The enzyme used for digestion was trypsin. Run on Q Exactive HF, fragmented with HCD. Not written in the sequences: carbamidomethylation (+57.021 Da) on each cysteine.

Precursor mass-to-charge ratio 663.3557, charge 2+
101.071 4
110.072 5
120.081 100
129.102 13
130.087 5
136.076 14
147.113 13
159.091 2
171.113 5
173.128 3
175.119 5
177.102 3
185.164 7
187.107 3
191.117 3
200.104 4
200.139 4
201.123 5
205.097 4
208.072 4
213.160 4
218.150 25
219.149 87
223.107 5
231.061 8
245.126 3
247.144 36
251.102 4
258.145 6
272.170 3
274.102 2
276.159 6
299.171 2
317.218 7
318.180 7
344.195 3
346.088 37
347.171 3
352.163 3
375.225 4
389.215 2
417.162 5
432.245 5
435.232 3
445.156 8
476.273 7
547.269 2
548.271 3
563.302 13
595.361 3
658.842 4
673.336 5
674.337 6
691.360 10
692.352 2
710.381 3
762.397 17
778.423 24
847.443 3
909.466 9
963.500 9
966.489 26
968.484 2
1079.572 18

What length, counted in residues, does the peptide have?
The peptide has 12 residues.

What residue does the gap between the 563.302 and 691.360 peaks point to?
A difference of 128.058 is observed; it matches glutamine (Q), residue mass 128.059.

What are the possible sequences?
* FVLGFAQSTVEK	confident, 99%

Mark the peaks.
147.113 → y1
276.159 → y2
375.225 → y3
476.273 → y4
563.302 → y5
691.360 → y6
762.397 → y7
909.466 → y8
966.489 → y9
1079.572 → y10
247.144 → b2
129.102 → y1-H2O
130.087 → y1-NH3
258.145 → y2-H2O
674.337 → y6-NH3
219.149 → a2
171.113 → internal LG
173.128 → internal TV-CO
177.102 → internal GF-CO
185.164 → internal VL-CO
200.104 → internal AQ
201.123 → internal TV
205.097 → internal GF
213.160 → internal VL
318.180 → internal LGF
347.171 → internal FAQ
389.215 → internal LGFA
101.071 → imm(Q)
120.081 → imm(F)

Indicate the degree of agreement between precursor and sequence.
The error is -4.4 ppm relative to the theoretical m/z of 663.3586.

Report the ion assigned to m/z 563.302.
m/z 563.302 corresponds to y5, i.e. the last 5 residues (STVEK), charge 1+.

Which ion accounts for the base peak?
It is imm(F) at m/z 120.081: the immonium ion of phenylalanine.